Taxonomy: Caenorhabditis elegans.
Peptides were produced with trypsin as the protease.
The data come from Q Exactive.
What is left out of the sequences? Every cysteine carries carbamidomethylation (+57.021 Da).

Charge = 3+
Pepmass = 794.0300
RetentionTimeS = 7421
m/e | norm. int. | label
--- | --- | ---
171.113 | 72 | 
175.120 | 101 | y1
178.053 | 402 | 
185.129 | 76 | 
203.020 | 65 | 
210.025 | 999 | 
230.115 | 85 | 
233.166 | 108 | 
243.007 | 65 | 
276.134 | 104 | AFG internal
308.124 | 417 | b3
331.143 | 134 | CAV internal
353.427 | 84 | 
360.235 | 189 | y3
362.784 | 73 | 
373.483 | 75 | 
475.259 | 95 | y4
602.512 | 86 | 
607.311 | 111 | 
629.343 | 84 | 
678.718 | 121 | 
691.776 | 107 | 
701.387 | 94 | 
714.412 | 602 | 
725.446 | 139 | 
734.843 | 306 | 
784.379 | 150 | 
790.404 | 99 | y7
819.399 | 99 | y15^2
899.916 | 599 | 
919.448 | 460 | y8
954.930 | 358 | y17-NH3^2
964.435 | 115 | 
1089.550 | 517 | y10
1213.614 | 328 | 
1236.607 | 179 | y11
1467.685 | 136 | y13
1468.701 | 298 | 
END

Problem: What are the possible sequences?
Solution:
1) SGYFQCAVCAFGIESEVDKGR - firm, 99%

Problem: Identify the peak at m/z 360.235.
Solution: Assignment for m/z 360.235: y3, i.e. the last 3 residues (KGR), charge 1+.

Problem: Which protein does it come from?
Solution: DNA replication licensing factor mcm-4 (mcm-4, Q95XQ8), residues 264 to 284.